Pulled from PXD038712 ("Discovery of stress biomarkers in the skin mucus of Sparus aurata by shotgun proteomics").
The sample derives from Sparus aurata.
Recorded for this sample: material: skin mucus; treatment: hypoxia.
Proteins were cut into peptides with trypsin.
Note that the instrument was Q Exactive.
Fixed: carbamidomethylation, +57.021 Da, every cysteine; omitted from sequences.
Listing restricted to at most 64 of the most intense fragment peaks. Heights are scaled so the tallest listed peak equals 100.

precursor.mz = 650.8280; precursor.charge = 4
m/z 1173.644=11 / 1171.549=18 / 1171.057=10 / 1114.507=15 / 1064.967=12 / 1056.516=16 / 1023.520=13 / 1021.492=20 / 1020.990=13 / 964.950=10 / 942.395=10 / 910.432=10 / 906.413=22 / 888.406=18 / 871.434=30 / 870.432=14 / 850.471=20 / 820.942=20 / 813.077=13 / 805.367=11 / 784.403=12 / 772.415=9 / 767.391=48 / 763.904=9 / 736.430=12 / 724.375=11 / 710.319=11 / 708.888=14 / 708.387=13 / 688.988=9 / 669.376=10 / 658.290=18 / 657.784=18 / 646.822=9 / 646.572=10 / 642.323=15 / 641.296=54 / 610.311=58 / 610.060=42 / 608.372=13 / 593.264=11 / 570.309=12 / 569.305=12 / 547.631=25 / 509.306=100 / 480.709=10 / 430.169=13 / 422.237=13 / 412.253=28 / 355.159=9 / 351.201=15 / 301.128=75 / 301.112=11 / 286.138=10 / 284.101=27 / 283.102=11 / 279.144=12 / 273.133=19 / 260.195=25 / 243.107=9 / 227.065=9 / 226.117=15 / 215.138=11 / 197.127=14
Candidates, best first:
1. YHEGRETSPQELTEADREVLLK (firm, 99%)
Modifications: none
Explained intensity: 46%
Bonds covered: 11 of 21
Measured neutral mass: 2599.283 Da
Assignments:
m/z 1173.644=11 y10 / 1171.549=18 none / 1171.057=10 b20^2+ / 1114.507=15 b19^2+ / 1064.967=12 b18^2+ / 1056.516=16 none / 1023.520=13 none / 1021.492=20 none / 1020.990=13 none / 964.950=10 none / 942.395=10 b8-H2O / 910.432=10 none / 906.413=22 none / 888.406=18 none / 871.434=30 none / 870.432=14 none / 850.471=20 none / 820.942=20 y14^2+ / 813.077=13 y21^3+ / 805.367=11 none / 784.403=12 none / 772.415=9 y13^2+ / 767.391=48 y20^3+ / 763.904=9 y13-NH3^2+ / 736.430=12 none / 724.375=11 y19^3+ / 710.319=11 b18^3+ / 708.888=14 y12^2+ iso1 / 708.387=13 y12^2+ / 688.988=9 none / 669.376=10 none / 658.290=18 b11^2+ iso1 / 657.784=18 b11^2+ / 646.822=9 prec-NH3^4+ iso1 / 646.572=10 prec-NH3^4+ / 642.323=15 none / 641.296=54 none / 610.311=58 y21^4+ iso1 / 610.060=42 y21^4+ / 608.372=13 none / 593.264=11 b10^2+ / 570.309=12 none / 569.305=12 none / 547.631=25 y14^3+ / 509.306=100 none / 480.709=10 b8^2+ / 430.169=13 b3 / 422.237=13 none / 412.253=28 none / 355.159=9 internal PQE / 351.201=15 none / 301.128=75 b2 / 301.112=11 none / 286.138=10 internal TSP / 284.101=27 none / 283.102=11 none / 279.144=12 none / 273.133=19 a2 / 260.195=25 y2 / 243.107=9 none / 227.065=9 none / 226.117=15 none / 215.138=11 none / 197.127=14 none
Another precursor seems to contribute: DDGKLEFTPVNGAVPPPAK, charge 3, m/z 651.35; its peaks: 412.253 is y4 | 509.306 is y5 | 608.372 is y6 | 736.430 is y8 | 805.367 is b7 | 850.471 is y9 | 906.413 is b8